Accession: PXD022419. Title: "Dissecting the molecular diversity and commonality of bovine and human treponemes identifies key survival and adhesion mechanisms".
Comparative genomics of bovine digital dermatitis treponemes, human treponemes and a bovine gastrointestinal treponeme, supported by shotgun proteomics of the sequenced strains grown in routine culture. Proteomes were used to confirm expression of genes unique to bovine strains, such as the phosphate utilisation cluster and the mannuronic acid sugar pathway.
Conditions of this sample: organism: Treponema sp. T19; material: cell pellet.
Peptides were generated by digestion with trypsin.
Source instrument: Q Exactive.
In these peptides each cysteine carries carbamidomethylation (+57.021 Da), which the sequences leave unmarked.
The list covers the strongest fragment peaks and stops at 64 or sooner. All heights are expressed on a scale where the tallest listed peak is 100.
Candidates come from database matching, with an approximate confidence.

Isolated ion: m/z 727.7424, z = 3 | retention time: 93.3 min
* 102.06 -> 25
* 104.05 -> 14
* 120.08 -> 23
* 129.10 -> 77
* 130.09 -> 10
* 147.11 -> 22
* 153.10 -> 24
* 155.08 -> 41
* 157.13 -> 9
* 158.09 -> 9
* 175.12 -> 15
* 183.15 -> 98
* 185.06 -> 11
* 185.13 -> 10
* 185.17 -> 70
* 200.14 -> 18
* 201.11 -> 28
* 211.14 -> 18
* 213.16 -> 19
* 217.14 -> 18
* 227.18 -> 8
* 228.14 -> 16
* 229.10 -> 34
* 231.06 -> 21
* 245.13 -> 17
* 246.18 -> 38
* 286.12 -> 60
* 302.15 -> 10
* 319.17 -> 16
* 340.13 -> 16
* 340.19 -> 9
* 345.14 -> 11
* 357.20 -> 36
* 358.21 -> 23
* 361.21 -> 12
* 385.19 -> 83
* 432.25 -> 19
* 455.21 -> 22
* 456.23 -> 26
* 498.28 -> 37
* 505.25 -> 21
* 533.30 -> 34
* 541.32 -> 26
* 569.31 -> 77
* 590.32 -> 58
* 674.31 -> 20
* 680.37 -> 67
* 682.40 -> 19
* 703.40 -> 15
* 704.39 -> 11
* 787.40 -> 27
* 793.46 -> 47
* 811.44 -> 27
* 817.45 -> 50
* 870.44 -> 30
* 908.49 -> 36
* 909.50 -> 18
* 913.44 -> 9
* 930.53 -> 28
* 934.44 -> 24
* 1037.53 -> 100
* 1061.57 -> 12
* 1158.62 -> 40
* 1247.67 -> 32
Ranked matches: {"LVPGMVIAIEPMINLGTADVK": "99%"}
Modifications: none
Formula: C98H169N23O28S2
Monoisotopic mass: 2180.1949 Da
Precursor mass error: +4.8 ppm
Intensity explained: 42%
Backbone bonds with an ion: 11 of 20
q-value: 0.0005
Source protein: Methionine aminopeptidase (map, A0AA87TFE0)
Protein positions: 193-213
Order not fixed by the main ion series: L1-V2, P3-M5, V6-E10, G16-A18
Identified fragments: 147.11 (y1+) | 246.18 (y2+) | 361.21 (y3+) | 590.32 (y6+) | 703.40 (y7+) | 817.45 (y8+) | 930.53 (y9+) | 1061.57 (y10+) | 1158.62 (y11+) | 213.16 (b2+) | 498.28 (b5+) | 129.10 (y1-H2O+) | 130.09 (y1-NH3+) | 185.17 (a2+) | 286.12 (internal-PGM) | 340.19 (internal-IEP) | 345.14 (internal-GTAD) | 385.19 (internal-VPGM) | 456.23 (internal-PMIN) | 569.31 (internal-PMINL) | 102.06 (Imm-E) | 104.05 (Imm-M)